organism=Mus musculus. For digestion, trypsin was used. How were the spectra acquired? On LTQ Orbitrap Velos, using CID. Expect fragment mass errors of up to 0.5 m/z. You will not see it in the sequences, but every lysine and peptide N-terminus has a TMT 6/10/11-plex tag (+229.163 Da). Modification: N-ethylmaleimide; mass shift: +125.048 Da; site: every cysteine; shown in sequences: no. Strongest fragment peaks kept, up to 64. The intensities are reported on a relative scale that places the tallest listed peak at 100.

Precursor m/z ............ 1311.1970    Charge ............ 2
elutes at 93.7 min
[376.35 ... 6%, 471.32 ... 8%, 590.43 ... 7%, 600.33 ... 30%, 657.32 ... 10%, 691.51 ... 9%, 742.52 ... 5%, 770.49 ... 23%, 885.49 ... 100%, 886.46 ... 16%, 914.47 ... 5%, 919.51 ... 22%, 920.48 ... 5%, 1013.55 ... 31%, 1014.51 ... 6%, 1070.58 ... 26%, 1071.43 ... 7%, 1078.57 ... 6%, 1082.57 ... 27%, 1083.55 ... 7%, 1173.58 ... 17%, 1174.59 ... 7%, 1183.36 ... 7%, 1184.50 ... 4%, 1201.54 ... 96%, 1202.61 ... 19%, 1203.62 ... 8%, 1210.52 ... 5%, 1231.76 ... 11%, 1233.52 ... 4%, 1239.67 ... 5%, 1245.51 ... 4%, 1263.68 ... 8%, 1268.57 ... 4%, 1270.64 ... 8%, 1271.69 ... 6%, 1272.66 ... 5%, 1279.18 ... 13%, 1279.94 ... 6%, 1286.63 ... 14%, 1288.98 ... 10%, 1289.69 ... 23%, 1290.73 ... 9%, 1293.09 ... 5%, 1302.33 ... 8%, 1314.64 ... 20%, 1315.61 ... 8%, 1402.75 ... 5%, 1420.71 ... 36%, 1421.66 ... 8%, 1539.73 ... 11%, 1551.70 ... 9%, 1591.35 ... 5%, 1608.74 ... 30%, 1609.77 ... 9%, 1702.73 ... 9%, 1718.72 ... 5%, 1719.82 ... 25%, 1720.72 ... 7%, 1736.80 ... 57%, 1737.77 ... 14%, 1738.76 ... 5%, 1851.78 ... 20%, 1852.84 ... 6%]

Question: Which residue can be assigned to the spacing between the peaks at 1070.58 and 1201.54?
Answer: Measured gap 130.96 versus residue mass 131.04: a match to methionine (M).

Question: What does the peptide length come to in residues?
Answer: Residues: 18.

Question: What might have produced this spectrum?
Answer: QIEGLDQGMLPQYCTTIK
Confidence: 99%

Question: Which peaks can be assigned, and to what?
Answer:
y1: 376.35
y3: 590.43
b3: 600.33
b4: 657.32
y4: 691.51
a5: 742.52
b5: 770.49
b6: 885.49
b6 isotope: 886.46
y5: 919.51
y5 isotope: 920.48
b7: 1013.55
b7 isotope: 1014.51
b8: 1070.58
b8 isotope: 1071.43
y6: 1082.57
y6 isotope: 1083.55
a9: 1173.58
b9: 1201.54
b9 isotope: 1202.61
y7: 1210.52
a10: 1286.63
y8-18: 1289.69
y8-18 isotope: 1290.73
precursor-18^2: 1302.33
b10: 1314.64
b10 isotope: 1315.61
y9-18: 1402.75
y9: 1420.71
y9 isotope: 1421.66
b12: 1539.73
y10: 1551.70
y11: 1608.74
y11 isotope: 1609.77
b13: 1702.73
y12-18: 1718.72
y12-17: 1719.82
y12-17 isotope: 1720.72
y12: 1736.80
y12 isotope: 1737.77
y13: 1851.78
y13 isotope: 1852.84

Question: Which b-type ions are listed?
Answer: b3, b4, b5, b6, b7, b8, b9, b10, b12 and b13.